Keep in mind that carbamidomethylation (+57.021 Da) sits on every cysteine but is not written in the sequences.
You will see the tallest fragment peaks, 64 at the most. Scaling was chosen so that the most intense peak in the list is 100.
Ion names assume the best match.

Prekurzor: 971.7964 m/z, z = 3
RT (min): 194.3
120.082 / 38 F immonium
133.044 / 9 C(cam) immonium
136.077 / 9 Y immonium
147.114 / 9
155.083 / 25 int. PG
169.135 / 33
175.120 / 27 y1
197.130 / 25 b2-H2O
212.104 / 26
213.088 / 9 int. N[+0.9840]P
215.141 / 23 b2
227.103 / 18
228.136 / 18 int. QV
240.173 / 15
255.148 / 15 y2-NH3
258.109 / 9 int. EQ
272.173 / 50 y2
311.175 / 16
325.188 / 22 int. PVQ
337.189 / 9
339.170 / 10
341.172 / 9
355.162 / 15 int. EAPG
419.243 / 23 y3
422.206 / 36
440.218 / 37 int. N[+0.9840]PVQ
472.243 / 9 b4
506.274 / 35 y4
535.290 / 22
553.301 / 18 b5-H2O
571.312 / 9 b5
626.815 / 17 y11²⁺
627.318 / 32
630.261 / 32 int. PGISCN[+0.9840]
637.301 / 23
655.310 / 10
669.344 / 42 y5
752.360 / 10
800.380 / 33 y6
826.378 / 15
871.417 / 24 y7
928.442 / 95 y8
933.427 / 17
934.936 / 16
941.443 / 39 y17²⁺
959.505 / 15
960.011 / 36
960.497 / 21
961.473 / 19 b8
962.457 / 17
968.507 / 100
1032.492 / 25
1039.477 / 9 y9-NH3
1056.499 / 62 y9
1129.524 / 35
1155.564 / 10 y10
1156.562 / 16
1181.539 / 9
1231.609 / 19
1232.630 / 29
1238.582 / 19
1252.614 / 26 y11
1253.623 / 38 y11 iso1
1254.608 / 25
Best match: LTEQVFNEAPGISCN[+0.9840]PVQGAMYSFPR
Match confidence: 0.98
Could also be: none
PTMs: deamidation on N15
Elemental formula: C128H193N33O41S2
Calculated monoisotopic mass: 2912.3473 Da
Bond coverage: 16 of 25
Order not fixed by the main ion series: L1-T2, E3-Q4, F6-E8, P10-N15

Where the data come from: Material from Homo sapiens was analysed. Recorded for this sample: method: Q Exactive, LC-MS/MS. Protease used: trypsin. Which fragmentation method? HCD.